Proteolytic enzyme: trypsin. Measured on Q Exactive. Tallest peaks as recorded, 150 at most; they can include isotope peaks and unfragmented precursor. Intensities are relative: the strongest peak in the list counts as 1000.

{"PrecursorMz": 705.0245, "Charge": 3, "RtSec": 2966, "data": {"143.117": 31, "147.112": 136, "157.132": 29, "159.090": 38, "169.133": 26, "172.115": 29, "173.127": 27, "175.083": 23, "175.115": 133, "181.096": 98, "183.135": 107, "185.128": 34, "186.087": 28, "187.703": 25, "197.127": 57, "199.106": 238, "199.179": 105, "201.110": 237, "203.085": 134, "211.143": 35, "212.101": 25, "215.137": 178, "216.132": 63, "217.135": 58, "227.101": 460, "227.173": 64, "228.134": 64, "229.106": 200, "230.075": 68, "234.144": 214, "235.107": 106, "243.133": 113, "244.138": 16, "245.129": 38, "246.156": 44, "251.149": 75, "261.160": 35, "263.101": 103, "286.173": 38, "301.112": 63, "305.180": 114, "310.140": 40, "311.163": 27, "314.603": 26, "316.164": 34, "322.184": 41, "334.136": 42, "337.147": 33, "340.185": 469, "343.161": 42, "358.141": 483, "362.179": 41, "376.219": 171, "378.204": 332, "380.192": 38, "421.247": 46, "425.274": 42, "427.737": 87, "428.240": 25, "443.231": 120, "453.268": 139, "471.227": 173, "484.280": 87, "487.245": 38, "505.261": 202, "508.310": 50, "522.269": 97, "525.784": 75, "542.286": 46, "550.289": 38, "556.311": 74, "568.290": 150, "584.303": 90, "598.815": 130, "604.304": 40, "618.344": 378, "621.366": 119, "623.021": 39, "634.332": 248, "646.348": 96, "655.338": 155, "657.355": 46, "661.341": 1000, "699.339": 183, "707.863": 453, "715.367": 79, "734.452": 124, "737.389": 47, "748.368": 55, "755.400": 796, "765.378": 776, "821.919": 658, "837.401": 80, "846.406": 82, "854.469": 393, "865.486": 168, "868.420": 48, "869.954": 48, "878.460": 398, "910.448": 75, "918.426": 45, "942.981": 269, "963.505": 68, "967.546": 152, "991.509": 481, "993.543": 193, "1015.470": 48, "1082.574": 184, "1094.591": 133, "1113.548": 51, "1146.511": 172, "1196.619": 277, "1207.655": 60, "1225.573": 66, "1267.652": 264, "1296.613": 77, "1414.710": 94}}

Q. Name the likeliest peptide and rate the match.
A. MPELLDFANDLVHLEAASK
Match probability: 99%

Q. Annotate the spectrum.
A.
mz,ion
147.112,y1
234.144,y2
305.180,y3
376.219,y4
505.261,y5
618.344,y6
755.400,y7
378.204,y7^2
854.469,y8
427.737,y8^2
967.546,y9
484.280,y9^2
1082.574,y10
1196.619,y11
598.815,y11^2
1267.652,y12
634.332,y12^2
1414.710,y13
707.863,y13^2
765.378,y14^2
821.919,y15^2
878.460,y16^2
942.981,y17^2
991.509,y18^2
661.341,y18^3
358.141,b3
471.227,b4
584.303,b5
699.339,b6
846.406,b7
1146.511,b10
748.368,b13^2
216.132,y2-H2O
487.245,y5-H2O
737.389,y7-H2O
869.954,y16-NH3^2
443.231,a4
556.311,a5
186.087,internal AN
199.106,internal PE-CO
199.179,internal LL-CO
215.137,internal EL-CO
227.101,internal PE
227.173,internal LL
230.075,internal ND
235.107,internal DF-CO
243.133,internal EL
251.149,internal HL
263.101,internal DF
301.112,internal AND
334.136,internal DFA
340.185,internal PEL
343.161,internal NDL
362.179,internal HLE-H2O
380.192,internal HLE
453.268,internal PELL
568.290,internal PELLD
715.367,internal PELLDF
244.138,internal EL iso1
428.240,y8^2 iso1
Likely interfering peptide: AMLTQMISIVFR (2+), giving b2 203.085, y2 322.184, y5 621.366, y6 734.452, y7 865.486, y8 993.543, y9 1094.591